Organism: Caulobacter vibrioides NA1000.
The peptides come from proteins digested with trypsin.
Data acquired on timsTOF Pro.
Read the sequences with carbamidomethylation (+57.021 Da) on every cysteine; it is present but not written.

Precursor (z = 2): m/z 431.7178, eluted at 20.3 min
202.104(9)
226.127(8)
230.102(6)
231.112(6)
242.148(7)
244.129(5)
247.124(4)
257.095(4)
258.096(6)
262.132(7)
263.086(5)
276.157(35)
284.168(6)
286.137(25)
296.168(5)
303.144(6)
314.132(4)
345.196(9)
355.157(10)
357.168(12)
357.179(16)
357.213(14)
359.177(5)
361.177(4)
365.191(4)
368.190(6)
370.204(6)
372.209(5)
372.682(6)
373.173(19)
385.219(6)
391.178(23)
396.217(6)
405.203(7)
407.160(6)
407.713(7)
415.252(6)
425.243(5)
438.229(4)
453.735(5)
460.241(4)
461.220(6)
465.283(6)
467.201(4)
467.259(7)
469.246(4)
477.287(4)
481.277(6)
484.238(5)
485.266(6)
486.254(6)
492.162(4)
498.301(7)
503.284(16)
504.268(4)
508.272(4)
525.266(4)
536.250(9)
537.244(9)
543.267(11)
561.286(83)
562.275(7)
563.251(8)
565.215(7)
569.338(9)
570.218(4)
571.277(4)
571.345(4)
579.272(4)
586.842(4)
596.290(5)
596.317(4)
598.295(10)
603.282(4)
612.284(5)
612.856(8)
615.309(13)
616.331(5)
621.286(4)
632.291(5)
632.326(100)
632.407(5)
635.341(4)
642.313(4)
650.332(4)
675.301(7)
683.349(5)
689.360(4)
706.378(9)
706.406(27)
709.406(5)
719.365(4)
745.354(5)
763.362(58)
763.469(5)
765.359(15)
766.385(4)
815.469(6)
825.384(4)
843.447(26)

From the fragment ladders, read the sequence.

Given a precursor m/z of 431.7178 and a charge of 2+, the neutral mass equals 861.421 Da.

With water plus a proton (19.018) as the starting point, the y ladder from the C-terminus reads:
y2 276.157: +257.139 = a gap consistent with E + K, or R + T
y3 391.178: +115.021 = D
y4 504.268: +113.090 = L/I
y5 561.286: +57.018 = G
y6 632.326: +71.040 = A
y7 763.362: +131.036 = M
Difference between MH+ and the last y ion: 99.07 = V

Starting from a proton (1.007), the b series reads from the N-terminus:
b2 231.112: +230.105 = a gap consistent with E + T, or M + V
b? 359.177: +128.065 = a gap consistent with Q, or A + G

So far the sequence reads VMAGLD{257.139}, with masses in place of the unread parts. Any L could be I.

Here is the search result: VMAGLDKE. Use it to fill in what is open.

KE weighs 257.138, for the gap of 257.139.
Peptide mass: 861.427 Da (calculated).

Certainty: very high, 99%
Labelled peaks: b2 231.112, int AGL 242.148, y2 276.157, int GLD 286.137, int AGLD 357.179, int LDK 357.213, b4 359.177, y3-18 373.173, y3 391.178, y4-18 486.254, y4 504.268, y5-18 543.267, y5 561.286, y6-17 615.309, y6 632.326, y7-18 745.354, y7 763.362